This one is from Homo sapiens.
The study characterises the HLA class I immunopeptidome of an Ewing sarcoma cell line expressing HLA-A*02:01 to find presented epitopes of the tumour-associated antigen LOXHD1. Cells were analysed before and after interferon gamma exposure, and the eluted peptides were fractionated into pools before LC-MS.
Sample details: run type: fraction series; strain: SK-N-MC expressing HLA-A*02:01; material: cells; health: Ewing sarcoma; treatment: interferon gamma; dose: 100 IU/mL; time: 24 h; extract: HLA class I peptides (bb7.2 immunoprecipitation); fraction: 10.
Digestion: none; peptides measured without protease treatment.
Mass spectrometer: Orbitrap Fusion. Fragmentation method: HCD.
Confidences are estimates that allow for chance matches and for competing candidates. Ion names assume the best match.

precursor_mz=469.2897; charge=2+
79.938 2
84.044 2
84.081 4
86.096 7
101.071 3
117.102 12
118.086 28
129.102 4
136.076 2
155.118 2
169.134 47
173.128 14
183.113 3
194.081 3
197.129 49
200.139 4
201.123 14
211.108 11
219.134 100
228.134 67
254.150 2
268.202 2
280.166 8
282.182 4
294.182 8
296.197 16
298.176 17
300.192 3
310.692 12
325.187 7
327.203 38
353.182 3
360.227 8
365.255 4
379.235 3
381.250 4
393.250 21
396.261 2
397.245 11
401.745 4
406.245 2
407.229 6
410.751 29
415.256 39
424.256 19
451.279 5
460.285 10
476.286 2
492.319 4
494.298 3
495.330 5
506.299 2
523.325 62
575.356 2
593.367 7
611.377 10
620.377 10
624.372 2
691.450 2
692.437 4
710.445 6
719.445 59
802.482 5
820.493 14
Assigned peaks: y1 118.09 | y2 219.13 | y4 415.26 | y6 611.38 | y7 710.45 | b2 228.13 | b3 327.20 | b4 424.26 | b5 523.33 | b6 620.38 | b7 719.45 | b8 820.49 | y2-H2O 201.12 | y3-H2O 300.19 | y4-H2O 397.25 | y6-H2O 593.37 | y7-H2O 692.44 | b2-NH3 211.11 | b4-H2O 406.25 | b4-NH3 407.23 | b5-NH3 506.30 | b8-H2O 802.48 | a2 200.14 | a4 396.26 | a5 495.33 | a7 691.45 | precursor-H2O++ 460.29 | internal VP-CO 169.13 | internal VP 197.13 | internal PVT-H2O 280.17 | internal PVP 294.18 | internal VPV 296.20 | internal PVT 298.18 | internal QVP 325.19 | internal VPVP 393.25 | internal PVPVT 494.30 | immonium Q-NH3 84.04 | immonium Q 101.07
Top hit: VQVPVPVTV (0.99)
Modified residues: none; Formula: C44H76N10O12; Theoretical neutral mass: 936.5644 Da; Explained intensity: 83%; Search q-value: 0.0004; Precursor neutral mass: 936.565 Da